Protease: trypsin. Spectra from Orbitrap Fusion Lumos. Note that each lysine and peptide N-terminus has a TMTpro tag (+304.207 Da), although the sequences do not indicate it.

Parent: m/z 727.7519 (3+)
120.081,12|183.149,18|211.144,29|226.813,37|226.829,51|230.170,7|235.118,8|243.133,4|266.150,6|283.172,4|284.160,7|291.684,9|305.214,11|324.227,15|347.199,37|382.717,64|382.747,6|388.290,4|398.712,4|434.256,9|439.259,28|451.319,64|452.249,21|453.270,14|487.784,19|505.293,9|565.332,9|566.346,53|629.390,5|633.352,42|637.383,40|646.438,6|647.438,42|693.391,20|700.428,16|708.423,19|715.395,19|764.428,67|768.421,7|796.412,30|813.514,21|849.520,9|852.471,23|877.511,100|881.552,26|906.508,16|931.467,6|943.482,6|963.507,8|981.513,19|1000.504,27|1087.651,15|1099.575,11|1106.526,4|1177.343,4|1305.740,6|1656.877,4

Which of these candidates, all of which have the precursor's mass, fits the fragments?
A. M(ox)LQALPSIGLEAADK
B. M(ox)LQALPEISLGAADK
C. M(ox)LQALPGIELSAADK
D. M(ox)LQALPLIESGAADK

Answer: D

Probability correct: 99%
Identified fragments: intact tag (305.214), int. LPL (324.227), y1 (451.319), b1 (452.249), int. PLIE (453.270), b2 (565.332), y2 (566.346), b3-CH4SO (629.390), y3 (637.383), b3 (693.391), b4-CH4SO (700.428), y4 (708.423), b4 (764.428), b5-CH4SO (813.514), a5 (849.520), y6 (852.471), b5 (877.511), y7-H2O (963.507), y7 (981.513), b7 (1087.651)
Apparently also in the isolation window: EAQYFGVPSVVYTFHPHPVK (4+), giving b2 (505.293), b3 (633.352), y3 (647.438), b4 (796.412), y5 (881.552), b5 (943.482), b6 (1000.504), b7 (1099.575)